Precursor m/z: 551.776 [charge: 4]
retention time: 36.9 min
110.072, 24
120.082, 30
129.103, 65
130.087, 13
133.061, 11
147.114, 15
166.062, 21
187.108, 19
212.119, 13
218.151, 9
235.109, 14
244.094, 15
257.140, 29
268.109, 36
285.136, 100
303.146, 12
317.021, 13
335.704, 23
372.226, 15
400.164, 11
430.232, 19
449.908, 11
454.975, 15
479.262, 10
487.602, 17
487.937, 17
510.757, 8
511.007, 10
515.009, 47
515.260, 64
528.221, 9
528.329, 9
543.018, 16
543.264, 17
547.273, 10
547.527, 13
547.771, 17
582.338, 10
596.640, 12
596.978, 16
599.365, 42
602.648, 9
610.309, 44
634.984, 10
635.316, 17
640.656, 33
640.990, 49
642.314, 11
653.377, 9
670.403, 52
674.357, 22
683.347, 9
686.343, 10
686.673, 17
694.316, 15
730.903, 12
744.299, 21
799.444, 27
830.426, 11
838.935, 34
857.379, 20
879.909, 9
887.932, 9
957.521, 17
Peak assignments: 147.114: y1, 372.226: y3, 528.329: y4, 599.365: y5, 670.403: y6, 335.704: y6^2+, 799.444: y7, 957.521: y9, 479.262: y9^2+, 610.309: y11^2+, 674.357: y12^2+, 449.908: y12^3+, 730.903: y13^2+, 487.602: y13^3+, 838.935: y15^2+, 640.656: y17^3+, 686.343: y18^3+, 515.009: y18^4+, 285.136: b2, 400.164: b3, 528.221: b4, 744.299: b6, 857.379: b7, 129.103: y1-18, 130.087: y1-17, 582.338: y5-17, 653.377: y6-17, 830.426: y15-17^2+, 694.316: b12-18^2+, 257.140: a2, 547.273: prec-18^4+, 244.094: int. N[+0.9840]Q, 110.072: H immonium, 120.082: F immonium, 487.937: y13^3+ iso1, 515.260: y18^4+ iso1, 547.527: prec-18^4+ iso1, 640.990: y17^3+ iso1, 686.673: y18^3+ iso1
Best candidate: FHN[+0.9840]QSELKDFGTEAARPQK
Assignment confidence: fairly confident, 90%
Also possible: FHNQ[+0.9840]SELKDFGTEAARPQK (doubtful, 5%)
Formula: C96H146N28O32
Intensity explained: 74%
Backbone bonds with an ion: 14 of 18
Protein: Sclerostin (SOST, Q9BQB4)
Organism: Homo sapiens

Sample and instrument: Source organism: Homo sapiens. Protease used: trypsin. MS2 fragmentation method: HCD.